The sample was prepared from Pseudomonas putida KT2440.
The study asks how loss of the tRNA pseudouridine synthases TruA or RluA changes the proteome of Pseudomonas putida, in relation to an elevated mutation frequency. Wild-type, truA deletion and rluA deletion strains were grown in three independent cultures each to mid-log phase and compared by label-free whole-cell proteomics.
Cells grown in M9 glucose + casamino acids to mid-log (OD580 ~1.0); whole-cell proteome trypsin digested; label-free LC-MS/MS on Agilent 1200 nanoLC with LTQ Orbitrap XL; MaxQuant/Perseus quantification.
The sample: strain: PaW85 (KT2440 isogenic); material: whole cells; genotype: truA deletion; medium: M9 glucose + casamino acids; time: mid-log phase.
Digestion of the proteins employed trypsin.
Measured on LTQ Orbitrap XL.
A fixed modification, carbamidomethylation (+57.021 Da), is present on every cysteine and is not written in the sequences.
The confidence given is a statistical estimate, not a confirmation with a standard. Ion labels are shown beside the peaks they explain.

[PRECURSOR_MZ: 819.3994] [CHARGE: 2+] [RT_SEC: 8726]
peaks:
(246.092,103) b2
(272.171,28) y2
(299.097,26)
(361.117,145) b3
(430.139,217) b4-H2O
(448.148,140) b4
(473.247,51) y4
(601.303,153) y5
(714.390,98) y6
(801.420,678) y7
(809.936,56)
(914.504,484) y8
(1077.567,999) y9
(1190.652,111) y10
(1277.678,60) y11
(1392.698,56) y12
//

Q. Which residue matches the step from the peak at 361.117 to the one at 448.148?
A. The spacing of 87.031 matches serine (S), whose residue mass is 87.032.

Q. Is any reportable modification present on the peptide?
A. The answer is no.

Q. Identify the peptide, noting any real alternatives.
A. MNDSIYLSIQNSPR
How sure: 99%

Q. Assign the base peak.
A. The peak at m/z 1077.567 comes from y9, that is, the last 9 residues (YLSIQNSPR), charge 1+.

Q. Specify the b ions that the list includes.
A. b2, b3 and b4.

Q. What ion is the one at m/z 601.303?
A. The ion at m/z 601.303 is y5, corresponding to the last 5 residues (QNSPR), charge 1+.